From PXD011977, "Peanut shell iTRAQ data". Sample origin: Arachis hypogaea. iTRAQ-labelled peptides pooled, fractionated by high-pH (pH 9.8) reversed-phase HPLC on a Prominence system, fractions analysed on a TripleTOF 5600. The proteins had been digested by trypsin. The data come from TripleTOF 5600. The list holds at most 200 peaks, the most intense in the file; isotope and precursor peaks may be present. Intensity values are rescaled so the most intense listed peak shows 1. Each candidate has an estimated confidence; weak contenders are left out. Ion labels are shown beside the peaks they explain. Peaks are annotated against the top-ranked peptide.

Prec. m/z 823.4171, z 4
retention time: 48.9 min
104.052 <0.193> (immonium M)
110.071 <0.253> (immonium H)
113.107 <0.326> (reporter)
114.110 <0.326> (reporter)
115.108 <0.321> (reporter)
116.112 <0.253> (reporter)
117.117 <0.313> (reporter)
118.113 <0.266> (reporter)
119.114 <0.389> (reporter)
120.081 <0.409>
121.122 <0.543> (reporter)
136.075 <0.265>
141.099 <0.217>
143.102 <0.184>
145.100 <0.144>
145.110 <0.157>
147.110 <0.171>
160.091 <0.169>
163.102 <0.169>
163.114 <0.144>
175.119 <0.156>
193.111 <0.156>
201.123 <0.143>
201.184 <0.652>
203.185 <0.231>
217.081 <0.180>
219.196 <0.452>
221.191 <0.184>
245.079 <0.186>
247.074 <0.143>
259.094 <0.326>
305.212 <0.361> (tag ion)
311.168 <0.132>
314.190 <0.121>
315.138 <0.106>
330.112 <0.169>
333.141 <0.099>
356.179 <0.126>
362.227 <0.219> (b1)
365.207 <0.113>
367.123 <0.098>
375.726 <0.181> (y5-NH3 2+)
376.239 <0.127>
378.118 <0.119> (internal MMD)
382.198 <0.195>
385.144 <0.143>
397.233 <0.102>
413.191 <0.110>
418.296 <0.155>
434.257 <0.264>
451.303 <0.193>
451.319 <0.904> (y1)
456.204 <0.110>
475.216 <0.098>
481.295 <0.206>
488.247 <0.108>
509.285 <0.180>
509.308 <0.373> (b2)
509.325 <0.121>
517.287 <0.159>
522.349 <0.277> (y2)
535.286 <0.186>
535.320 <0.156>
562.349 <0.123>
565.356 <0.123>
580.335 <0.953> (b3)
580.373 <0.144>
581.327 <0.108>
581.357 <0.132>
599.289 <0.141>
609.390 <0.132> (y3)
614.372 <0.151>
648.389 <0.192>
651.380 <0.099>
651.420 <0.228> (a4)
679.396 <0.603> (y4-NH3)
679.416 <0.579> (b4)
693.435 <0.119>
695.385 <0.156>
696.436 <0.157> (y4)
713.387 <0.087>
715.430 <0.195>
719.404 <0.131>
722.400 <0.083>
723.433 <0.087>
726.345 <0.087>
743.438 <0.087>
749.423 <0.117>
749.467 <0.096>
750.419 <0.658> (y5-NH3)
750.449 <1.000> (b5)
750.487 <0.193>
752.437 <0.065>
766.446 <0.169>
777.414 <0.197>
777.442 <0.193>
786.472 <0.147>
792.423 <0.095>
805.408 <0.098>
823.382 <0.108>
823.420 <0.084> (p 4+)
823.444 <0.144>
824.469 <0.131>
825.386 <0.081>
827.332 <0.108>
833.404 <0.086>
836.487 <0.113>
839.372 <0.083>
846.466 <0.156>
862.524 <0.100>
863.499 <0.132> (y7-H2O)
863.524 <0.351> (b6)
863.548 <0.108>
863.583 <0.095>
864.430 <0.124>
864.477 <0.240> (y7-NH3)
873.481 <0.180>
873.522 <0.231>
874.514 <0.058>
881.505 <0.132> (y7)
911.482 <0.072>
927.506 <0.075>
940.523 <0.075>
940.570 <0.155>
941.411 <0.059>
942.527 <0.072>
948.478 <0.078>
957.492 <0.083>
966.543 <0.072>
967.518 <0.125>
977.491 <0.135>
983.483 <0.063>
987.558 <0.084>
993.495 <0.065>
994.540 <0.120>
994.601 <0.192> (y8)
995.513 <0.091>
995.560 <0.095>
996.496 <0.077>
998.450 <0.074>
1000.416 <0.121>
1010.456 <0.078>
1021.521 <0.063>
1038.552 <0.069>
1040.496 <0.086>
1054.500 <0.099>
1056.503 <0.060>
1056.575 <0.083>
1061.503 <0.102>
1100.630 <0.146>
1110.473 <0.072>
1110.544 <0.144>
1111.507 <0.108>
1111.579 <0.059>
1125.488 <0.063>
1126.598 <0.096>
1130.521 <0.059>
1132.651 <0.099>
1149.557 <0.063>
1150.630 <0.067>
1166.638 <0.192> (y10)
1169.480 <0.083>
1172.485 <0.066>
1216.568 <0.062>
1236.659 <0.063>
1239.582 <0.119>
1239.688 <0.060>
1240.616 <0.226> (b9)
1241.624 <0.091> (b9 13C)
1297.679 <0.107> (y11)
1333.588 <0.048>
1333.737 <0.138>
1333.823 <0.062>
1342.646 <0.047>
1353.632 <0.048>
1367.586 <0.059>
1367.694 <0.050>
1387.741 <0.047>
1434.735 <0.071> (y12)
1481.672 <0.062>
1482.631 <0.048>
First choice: (+304.21)-GFAVAIMMDTEGSEIHMGDLGGASSAK(+304.21)
Certainty: 99%
PTMs: an iTRAQ 8-plex tag on the N-terminus and an iTRAQ 8-plex tag on K27
Elemental formula: C126[13C]14H228N36[15N]2O46S3
Calculated mass: 3289.6242 Da
Explained intensity: 39%
Cleavages seen: 16 of 26
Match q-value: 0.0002
Precursor neutral mass: 3289.639 Da
Residues the ladder does not order: M7-D9, T10-I15, G18-D19, G21-A23
Likely co-fragmented peptide: (+304.21)-ETIESMDEQNLSATYK(+304.21) (3+), giving b3 648.389, y3 715.430, y4 786.472, b6 995.513, y7 1100.630, b8 1239.582, b10 1481.672